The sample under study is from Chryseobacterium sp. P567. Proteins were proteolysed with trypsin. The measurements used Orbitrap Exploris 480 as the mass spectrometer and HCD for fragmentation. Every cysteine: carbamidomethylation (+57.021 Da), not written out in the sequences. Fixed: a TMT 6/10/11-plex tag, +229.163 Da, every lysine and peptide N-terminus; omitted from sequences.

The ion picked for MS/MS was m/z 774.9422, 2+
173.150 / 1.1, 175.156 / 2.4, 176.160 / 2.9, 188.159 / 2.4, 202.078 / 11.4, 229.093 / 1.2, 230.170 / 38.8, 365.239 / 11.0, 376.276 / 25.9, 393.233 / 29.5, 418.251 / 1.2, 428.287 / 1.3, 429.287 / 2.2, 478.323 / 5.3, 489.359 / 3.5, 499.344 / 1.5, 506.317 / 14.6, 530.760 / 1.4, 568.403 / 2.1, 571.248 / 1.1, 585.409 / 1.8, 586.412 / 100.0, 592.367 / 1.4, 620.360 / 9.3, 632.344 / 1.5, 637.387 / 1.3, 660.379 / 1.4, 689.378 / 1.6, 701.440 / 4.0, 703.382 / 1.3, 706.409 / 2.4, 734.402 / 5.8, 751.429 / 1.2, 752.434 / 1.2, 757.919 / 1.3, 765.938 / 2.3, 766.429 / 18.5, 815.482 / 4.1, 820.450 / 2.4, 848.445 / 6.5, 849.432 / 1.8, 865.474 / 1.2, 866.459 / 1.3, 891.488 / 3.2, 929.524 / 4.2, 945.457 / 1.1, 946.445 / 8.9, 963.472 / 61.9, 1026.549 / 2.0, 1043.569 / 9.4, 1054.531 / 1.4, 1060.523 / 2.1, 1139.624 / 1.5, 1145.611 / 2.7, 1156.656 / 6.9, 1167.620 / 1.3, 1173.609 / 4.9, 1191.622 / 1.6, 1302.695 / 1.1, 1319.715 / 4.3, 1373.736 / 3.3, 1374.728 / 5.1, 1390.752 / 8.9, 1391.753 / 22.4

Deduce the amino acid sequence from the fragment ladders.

The 2+ precursor ion, m/z 774.9422, has neutral mass 1547.870 Da.

The y series is read from the C-terminus and starts from water plus a proton (19.018):
y1 376.276: +357.258 = K(+229.16)
y2 489.359: +113.083 = L/I
y3 586.412: +97.053 = P
y4 701.440: +115.028 = D
y5 815.482: +114.042 = N
y6 929.524: +114.042 = N
y7 1043.569: +114.045 = N
y8 1156.656: +113.087 = L/I
Spacing between the final y ion and MH+: 392.22 = Y with the terminal +229.16

b fragments, read from the N-terminus, starting with one proton (1.007):
b1 393.233: +392.226 = Y with the terminal +229.16
b2 506.317: +113.084 = L/I
b3 620.360: +114.043 = N
b4 734.402: +114.042 = N
b5 848.445: +114.043 = N
b6 963.472: +115.027 = D
b7 1060.523: +97.051 = P
b8 1173.609: +113.086 = L/I
Last b ion to MH+ minus water: 357.26 = K(+229.16)

The peptide comes out as YINNNDPLK, calculated mass 1547.871 Da. Telling L from I takes more than these masses.

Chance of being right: 99%
Explained peaks: 376.276 (y1), 489.359 (y2), 586.412 (y3), 701.440 (y4), 815.482 (y5), 929.524 (y6), 1043.569 (y7), 1156.656 (y8), 393.233 (b1), 506.317 (b2), 620.360 (b3), 734.402 (b4), 848.445 (b5), 963.472 (b6), 1060.523 (b7), 1173.609 (b8), 568.403 (y3-H2O), 1026.549 (y7-NH3), 1139.624 (y8-NH3), 945.457 (b6-H2O), 946.445 (b6-NH3), 365.239 (a1), 478.323 (a2), 592.367 (a3), 706.409 (a4), 820.450 (a5), 1145.611 (a8), 765.938 (prec-H2O++), 766.429 (prec-NH3++), 229.093 (int(NN)), 230.170 (intact tag)